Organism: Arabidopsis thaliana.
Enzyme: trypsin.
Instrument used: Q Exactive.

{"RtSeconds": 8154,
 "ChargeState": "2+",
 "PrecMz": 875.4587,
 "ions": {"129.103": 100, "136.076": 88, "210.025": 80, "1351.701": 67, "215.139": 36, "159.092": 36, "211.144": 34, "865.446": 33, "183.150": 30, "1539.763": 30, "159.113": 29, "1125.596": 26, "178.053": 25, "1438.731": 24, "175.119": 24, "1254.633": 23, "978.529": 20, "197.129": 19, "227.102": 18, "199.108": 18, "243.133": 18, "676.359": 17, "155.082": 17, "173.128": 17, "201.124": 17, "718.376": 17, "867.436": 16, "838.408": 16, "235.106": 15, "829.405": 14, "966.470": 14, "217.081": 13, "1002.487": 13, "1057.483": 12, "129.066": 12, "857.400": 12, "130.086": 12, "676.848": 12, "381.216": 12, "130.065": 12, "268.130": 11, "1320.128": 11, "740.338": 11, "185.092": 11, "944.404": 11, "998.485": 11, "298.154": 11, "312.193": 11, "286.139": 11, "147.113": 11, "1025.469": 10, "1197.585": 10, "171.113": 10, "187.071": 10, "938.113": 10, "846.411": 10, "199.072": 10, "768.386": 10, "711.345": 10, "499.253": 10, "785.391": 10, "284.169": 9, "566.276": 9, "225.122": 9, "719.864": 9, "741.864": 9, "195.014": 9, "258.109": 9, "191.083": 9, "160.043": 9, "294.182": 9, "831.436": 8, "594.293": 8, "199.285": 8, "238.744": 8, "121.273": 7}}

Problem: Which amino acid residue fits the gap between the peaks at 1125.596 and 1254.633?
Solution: It works out to 129.037, which fits glutamate (E) (residue mass 129.043).

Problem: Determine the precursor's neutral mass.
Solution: A neutral mass of 1748.903 Da follows from (m/z − 1.00728) × 2.

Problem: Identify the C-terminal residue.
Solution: Residue: arginine (R).

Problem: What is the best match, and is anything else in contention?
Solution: LPTSPEFLFTEEALR
Probability correct: 99%

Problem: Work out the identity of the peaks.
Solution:
- 175.119: y_1+
- 718.376: y_6+
- 865.446: y_7+
- 978.529: y_8+
- 1125.596: y_9+
- 1254.633: y_10+
- 1351.701: y_11+
- 676.359: y_11++
- 1438.731: y_12+
- 719.864: y_12++
- 1539.763: y_13+
- 211.144: b_2+
- 312.193: b_3+
- 711.345: y_12-NH3++
- 294.182: b_3-H2O+
- 381.216: b_4-H2O+
- 183.150: a_2+
- 268.130: int PTS-H2O
- 286.139: int PTS

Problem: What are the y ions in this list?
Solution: y1, y6, y7, y8, y9, y10, y11, y12 and y13.

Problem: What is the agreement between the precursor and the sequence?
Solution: The mass error is +2.5 ppm, as the calculated m/z is 875.4565.